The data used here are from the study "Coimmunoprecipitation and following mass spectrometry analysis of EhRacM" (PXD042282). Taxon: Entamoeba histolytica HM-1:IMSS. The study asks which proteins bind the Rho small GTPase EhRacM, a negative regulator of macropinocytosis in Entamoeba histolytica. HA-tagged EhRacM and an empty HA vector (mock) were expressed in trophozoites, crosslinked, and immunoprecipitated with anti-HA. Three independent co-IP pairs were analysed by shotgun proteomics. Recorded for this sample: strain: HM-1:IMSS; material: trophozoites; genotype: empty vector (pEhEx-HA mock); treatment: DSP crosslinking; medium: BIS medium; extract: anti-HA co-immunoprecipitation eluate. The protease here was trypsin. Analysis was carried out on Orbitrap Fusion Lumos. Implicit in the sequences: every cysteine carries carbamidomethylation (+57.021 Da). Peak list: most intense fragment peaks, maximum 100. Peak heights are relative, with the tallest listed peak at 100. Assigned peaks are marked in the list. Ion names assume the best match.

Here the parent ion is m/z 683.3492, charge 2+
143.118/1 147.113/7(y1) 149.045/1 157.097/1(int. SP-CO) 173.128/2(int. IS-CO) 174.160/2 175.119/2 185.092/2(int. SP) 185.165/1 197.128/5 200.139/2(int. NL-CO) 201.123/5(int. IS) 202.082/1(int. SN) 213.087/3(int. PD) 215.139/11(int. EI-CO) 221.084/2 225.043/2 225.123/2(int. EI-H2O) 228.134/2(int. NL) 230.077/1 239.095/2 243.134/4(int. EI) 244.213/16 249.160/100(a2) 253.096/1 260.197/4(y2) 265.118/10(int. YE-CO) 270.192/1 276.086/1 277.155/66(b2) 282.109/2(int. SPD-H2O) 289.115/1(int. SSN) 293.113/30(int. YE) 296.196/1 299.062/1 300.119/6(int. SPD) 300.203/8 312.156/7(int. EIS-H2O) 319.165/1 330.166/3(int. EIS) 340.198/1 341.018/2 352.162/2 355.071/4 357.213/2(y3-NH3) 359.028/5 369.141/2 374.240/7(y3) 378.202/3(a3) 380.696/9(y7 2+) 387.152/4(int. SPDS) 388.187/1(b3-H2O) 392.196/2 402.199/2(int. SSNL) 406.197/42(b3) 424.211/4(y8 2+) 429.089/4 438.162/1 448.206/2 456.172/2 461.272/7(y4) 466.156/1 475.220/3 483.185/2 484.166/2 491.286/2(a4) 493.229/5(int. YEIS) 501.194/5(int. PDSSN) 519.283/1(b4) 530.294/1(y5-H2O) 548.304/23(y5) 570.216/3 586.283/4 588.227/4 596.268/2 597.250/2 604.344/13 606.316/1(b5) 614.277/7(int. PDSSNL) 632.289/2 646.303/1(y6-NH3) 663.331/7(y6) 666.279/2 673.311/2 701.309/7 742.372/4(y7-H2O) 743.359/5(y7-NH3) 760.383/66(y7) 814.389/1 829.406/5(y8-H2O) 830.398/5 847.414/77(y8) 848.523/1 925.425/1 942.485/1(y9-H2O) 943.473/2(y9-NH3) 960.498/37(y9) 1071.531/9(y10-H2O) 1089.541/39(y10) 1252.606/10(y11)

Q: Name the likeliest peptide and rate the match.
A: IYEISPDSSNLK [99%]

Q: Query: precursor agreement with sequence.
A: Compared with the calculated m/z (683.3485), the error amounts to +1.1 ppm.

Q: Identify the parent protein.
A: WD-repeat protein (EHI_198950, C4LWU1), residues 98 to 109.